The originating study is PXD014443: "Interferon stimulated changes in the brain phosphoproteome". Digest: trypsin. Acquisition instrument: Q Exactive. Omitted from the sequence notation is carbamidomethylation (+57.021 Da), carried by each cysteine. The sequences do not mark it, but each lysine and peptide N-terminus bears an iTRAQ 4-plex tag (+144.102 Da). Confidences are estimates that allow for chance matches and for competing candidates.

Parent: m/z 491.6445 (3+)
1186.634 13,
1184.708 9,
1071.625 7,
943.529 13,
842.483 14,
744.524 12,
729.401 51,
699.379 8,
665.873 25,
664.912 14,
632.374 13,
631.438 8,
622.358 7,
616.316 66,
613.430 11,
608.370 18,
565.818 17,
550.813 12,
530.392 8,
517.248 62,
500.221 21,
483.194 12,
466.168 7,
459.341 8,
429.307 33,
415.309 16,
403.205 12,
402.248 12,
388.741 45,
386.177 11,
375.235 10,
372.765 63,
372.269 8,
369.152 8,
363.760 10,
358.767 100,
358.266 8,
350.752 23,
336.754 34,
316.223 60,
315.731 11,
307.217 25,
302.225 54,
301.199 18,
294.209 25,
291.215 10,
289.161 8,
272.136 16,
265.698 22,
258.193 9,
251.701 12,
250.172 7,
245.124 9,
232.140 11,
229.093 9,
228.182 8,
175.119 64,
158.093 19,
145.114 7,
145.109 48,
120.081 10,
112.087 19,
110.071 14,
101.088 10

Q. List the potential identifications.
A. LKTLLVNNNR
Confidence: 0.99

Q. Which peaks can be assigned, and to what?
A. 112.09: imm R-NH3; 145.11: whole tag; 158.09: y1-NH3; 175.12: y1; 229.09: internal NN; 258.19: b1; 265.70: b2^2; 272.14: y2-NH3; 289.16: y2; 307.22: b3-H2O^2; 316.22: b3^2; 363.76: b4-H2O^2; 372.77: b4^2; 386.18: y3-NH3; 403.21: y3; 429.31: b5^2; 500.22: y4-NH3; 517.25: y4; 530.39: b2; 608.37: y9^2; 613.43: b3-H2O; 616.32: y5; 631.44: b3; 729.40: y6; 744.52: b4; 842.48: y7; 943.53: y8

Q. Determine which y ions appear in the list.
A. y1, y2, y3, y4, y5, y6, y7, y8 and y9.

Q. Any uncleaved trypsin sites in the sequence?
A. Count: 1. Location: after K2.

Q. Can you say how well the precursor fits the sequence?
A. Error +2.6 ppm vs. calculated m/z 491.6432.